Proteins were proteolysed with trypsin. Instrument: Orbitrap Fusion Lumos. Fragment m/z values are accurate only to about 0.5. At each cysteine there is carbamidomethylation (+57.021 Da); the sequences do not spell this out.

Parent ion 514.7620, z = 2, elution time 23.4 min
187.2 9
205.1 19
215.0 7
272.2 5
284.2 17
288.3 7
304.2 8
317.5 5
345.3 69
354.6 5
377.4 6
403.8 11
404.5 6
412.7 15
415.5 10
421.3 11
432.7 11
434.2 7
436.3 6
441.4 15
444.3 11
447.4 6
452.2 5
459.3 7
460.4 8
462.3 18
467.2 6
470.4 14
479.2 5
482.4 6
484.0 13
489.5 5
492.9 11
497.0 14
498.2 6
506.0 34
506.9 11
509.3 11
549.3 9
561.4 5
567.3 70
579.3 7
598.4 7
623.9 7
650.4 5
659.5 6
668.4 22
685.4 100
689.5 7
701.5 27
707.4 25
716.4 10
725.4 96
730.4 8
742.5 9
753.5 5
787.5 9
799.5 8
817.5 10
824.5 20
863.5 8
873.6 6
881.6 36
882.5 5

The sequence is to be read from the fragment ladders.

Since the precursor at m/z 514.7620 has charge 2+, its neutral mass is 1027.509 Da.

y series, read from the C-terminus, beginning at water plus a proton (19.018):
y2 284.2: +265.2 = tentatively H + K/Q, order unknown
y? 470.4: +186.2 = tentatively W, or A + D, or E + G, or S + V, order unknown
y? 567.3: +96.9 = P
y? 668.4: +101.1 = T
y? 725.4: +57.0 = G
y? 824.5: +99.1 = V
y? 881.6: +57.1 = G
Subtracting the last y ion from MH+: 146.9 = F

Take a proton (1.007) as the start and read the b series from the N-terminus:
b2 205.1: +204.1 = tentatively F + G, or G + M(+15.99), order unknown
b3 304.2: +99.1 = V
b5 462.3: +158.1 = tentatively A + S, or G + T, order unknown
b? 882.5: +420.2 = a stretch that the mass alone does not identify
Going from the last b ion to the whole peptide (MH+ minus water): 128.0 = K/Q

Between the cleavages of b 882.5 and y 284.2, by the precursor mass: 137.2 = H

What the steps support is FGVGTP<gap 186.2>H(K/Q); they leave the rest open.

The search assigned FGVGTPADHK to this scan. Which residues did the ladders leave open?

186.2: AD, 186.064 by calculation
The peptide's calculated mass is 1027.509 Da.

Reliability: 99%
Annotated peaks:
284.2 → y2
470.4 → y4
567.3 → y5
668.4 → y6
725.4 → y7
824.5 → y8
412.7 → y8^2
881.6 → y9
441.4 → y9^2
205.1 → b2
304.2 → b3
462.3 → b5
882.5 → b9
452.2 → y4-H2O
549.3 → y5-H2O
650.4 → y6-H2O
707.4 → y7-H2O
863.5 → y9-H2O
187.2 → b2-H2O
444.3 → b5-H2O
506.0 → prec-H2O^2